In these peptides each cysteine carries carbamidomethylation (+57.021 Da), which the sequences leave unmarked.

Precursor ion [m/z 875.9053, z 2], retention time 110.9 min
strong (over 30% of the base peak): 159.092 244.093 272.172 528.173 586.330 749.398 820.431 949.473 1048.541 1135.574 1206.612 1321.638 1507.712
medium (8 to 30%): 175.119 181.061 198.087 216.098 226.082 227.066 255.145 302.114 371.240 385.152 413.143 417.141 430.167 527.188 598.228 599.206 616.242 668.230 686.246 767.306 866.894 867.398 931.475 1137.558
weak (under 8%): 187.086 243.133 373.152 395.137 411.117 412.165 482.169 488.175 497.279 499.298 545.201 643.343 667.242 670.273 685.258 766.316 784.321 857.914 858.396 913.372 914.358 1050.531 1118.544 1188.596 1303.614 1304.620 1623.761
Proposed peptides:
1. QDWDASVEAYSQVPR (99%)
Mods: none
Elemental formula: C76H111N21O27
Monoisotopic mass: 1749.7958 Da
Share of listed intensity explained: 87%
Cleavages seen: 13 of 14
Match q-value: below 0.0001
Species: Bdellovibrio bacteriovorus
Order taken from the database: Q1-D2
Identified fragments:
Imm-W 159.092
y1 175.119
a2 216.098
b2-H2O 226.082
b2-NH3 227.066
b2 244.093
y2-NH3 255.145
y2 272.172
internal DW 302.114
y3 371.240
internal WDA 373.152
b3-H2O 412.165
b3-NH3 413.143
internal DWD 417.141
internal DWDA 488.175
y4 499.298
b4-H2O 527.188
b4-NH3 528.173
b4 545.201
y5 586.330
b5-H2O 598.228
b5-NH3 599.206
b5 616.242
b6-H2O 685.258
b6-NH3 686.246
y6 749.398
b7-H2O 784.321
y7 820.431
p-H2O++ 866.894
p-NH3++ 867.398
b8-H2O 913.372
b8-NH3 914.358
y8 949.473
y9 1048.541
y10-NH3 1118.544
y10 1135.574
y11-H2O 1188.596
y11 1206.612
y12-NH3 1304.620
y12 1321.638
y13 1507.712

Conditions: Sample conditions: organism: Bdellovibrio bacteriovorus; material: cells; extract: whole cell extract; method: Q Exactive, HCD, 120 min gradient. Digestion enzyme: trypsin. Dissociation method: HCD.